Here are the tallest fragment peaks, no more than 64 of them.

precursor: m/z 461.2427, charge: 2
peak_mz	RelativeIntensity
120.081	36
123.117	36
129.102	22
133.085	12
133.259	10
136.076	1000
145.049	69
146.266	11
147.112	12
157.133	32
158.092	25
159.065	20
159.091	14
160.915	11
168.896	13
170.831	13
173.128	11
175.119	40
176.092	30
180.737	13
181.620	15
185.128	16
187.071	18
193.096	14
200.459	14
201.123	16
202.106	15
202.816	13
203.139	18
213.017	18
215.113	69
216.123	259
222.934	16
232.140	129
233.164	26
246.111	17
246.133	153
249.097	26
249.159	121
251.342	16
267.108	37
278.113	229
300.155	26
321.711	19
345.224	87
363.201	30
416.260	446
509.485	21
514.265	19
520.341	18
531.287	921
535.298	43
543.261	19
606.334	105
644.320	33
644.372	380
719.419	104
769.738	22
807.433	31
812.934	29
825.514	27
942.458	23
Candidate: GGYIDAIGR
Assignment confidence: firm, 99%
Also possible: none close
Error: -0.8 ppm
Intensity explained: 68%
Organism: Candidatus Thiodictyon
Precursor neutral mass: 920.471 Da
Order not shown by the fragments: none
Peak identities:
175.12: y1
232.14: y2
345.22: y3
416.26: y4
531.29: y5
644.37: y6
807.43: y7
278.11: b3
158.09: y1-17
215.11: y2-17
514.27: y5-17
157.13: int AI-28
185.13: int AI
187.07: int DA
300.16: int IDA
136.08: immonium Y

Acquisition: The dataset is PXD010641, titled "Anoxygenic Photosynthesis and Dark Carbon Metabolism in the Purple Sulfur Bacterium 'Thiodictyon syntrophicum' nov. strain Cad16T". The sample was prepared from Candidatus Thiodictyon syntrophicum str. Cad16. Recorded for this sample: strain: Cad16T; genome: GCA_002813775.1; material: cells from in situ dialysis bag culture; medium: autotrophic Pfennig's medium II; setting: Lake Cadagno chemocline, in situ. Cleaved with trypsin. Fragmentation was carried out by HCD, with Q Exactive as the instrument.